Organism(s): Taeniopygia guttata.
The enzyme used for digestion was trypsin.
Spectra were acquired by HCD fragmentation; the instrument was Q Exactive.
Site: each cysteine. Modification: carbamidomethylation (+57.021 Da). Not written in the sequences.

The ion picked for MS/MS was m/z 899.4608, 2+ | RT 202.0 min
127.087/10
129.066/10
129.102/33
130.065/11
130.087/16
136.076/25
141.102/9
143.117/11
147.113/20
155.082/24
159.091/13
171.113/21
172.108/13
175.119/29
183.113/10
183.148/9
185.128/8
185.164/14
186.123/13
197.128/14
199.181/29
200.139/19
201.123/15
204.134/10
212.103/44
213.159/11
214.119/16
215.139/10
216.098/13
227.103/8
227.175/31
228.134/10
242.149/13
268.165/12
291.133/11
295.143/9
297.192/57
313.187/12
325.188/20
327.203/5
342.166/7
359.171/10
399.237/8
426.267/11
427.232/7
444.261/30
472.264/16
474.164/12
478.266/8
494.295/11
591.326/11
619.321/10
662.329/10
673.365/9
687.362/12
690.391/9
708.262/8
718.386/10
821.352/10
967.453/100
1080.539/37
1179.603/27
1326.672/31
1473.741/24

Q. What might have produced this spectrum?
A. GPGLFFVLPCTDSFIK
Assignment confidence: 0.90

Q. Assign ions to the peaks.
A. 127.087 -> a2; 129.102 -> y1-H2O; 130.087 -> y1-NH3; 147.113 -> y1; 155.082 -> b2; 212.103 -> b3; 268.165 -> internal PGL; 297.192 -> a4; 325.188 -> b4; 474.164 -> internal PCTD; 494.295 -> y4; 591.326 -> a6; 619.321 -> b6; 690.391 -> a7; 708.262 -> internal PCTDSF; 718.386 -> b7; 967.453 -> y8; 1080.539 -> y9; 1179.603 -> y10; 1326.672 -> y11; 1473.741 -> y12